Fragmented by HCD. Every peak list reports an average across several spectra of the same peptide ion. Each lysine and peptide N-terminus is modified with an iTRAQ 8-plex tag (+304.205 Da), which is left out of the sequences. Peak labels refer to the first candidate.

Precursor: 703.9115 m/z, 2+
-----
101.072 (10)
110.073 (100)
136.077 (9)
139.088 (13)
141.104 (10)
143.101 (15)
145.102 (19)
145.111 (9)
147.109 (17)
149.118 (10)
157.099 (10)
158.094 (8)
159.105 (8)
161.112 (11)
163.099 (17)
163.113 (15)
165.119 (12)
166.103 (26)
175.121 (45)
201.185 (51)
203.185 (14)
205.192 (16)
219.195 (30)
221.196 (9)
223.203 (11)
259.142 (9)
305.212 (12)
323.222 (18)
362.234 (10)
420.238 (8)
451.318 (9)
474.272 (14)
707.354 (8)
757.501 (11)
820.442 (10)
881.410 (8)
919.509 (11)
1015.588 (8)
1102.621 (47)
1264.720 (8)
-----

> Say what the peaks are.
158.09 is y1-NH3 | 175.12 is y1 | 259.14 is y2-NH3 | 305.21 is whole tag | 707.35 is b4 | 757.50 is y7 | 820.44 is b5 | 919.51 is b6 | 1015.59 is y9

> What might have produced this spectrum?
{"SEEGIVLVTR": "confident"}